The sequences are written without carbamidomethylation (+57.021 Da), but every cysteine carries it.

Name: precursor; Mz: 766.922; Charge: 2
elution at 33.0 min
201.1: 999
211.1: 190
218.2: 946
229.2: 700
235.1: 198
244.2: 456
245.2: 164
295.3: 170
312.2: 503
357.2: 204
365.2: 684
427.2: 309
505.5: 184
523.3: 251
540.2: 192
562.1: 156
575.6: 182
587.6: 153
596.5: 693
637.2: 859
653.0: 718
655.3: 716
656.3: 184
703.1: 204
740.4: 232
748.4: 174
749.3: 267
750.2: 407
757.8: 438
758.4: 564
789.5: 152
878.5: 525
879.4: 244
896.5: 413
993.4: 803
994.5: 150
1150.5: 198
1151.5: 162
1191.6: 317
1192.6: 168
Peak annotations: {"201.1": "a(2)", "218.2": "y(2)", "637.2": "y(6)", "993.4": "y(9)", "653.0": "y(11)^2", "655.3": "b(5)", "229.2": "b(2)", "596.5": "y(10)^2", "365.2": "y(3)", "878.5": "y(8)", "757.8": "precursor-H2O^2", "896.5": "b(7)", "1191.6": "y(10)", "523.3": "y(5) or b(4)-NH3", "740.4": "a(6)", "1150.5": "b(10)-H2O", "540.2": "b(4)", "211.1": "b(2)-H2O", "656.3": "b(5) M+1", "748.4": "y(7)-NH3", "1192.6": "y(10) M+1", "994.5": "y(9) M+1"}
Candidate: EVLK[+70.0419]DIQNGTFAK, 90%
Monoisotopic mass: 1531.8246 Da; Explained intensity: 69%; Bonds covered: 7 of 12; Source protein: Ketol-acid reductoisomerase (NADP(+)) (ilvC, P37253); Species: Bacillus subtilis; Residues whose order the peaks leave open: E1-V2, I6-Q7, N8-T10, A12-K13

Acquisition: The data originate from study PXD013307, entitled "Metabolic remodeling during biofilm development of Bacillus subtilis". The sample was taken from Bacillus subtilis subsp. subtilis NCIB 3610 = ATCC 6051 = DSM 10. Sample conditions: strain: NCIB 3610; material: pellicle biofilm cells; time: 28 h. Digestion protease: trypsin. The peptide ions were fragmented by HCD. Fragments were measured at unit resolution, so match them within 0.5 m/z.